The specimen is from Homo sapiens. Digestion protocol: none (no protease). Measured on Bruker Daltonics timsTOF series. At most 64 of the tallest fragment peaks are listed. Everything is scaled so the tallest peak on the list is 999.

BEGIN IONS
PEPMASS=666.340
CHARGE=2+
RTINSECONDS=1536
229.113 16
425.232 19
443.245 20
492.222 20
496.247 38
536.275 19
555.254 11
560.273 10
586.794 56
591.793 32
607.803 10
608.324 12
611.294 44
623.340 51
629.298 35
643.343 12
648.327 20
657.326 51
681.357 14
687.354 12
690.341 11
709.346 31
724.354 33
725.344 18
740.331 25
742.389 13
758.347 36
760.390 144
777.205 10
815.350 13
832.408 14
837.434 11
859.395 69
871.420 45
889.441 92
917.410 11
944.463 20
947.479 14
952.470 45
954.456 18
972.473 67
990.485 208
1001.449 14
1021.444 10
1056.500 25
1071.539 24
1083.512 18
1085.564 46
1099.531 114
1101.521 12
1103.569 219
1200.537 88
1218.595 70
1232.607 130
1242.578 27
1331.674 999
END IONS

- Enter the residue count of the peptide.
  Peptide length = 11 residues.

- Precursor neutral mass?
  (m/z − 1.00728) × 2 = 1330.665 Da.

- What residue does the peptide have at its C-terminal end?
  Leucine or isoleucine (L/I).

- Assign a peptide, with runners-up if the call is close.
  VEITEHKDFTL
Reliability: 99%

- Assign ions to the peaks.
  y5 623.340 | y6 760.390 | y7 889.441 | y8 990.485 | y9 1103.569 | y10 1232.607 | b2 229.113 | b4 443.245 | b6 709.346 | b7 837.434 | b8 952.470 | b9 1099.531 | y6-H2O 742.389 | y7-H2O 871.420 | y8-H2O 972.473 | y9-H2O 1085.564 | y10-H2O++ 607.803 | b4-H2O 425.232 | b10-H2O++ 591.793 | a6 681.357 | a9 1071.539 | p-H2O++ 657.326 | p 1331.674 | int TEHK 496.247

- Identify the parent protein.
  Protein SCAF11 (SCAF11, Q99590), residues 590 to 600.

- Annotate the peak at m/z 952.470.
  The peak at m/z 952.470 belongs to b8, i.e. the first 8 residues (VEITEHKD), charge 1+.

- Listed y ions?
  y5, y6, y7, y8, y9 and y10.

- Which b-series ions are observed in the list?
  b2, b4, b6, b7, b8 and b9.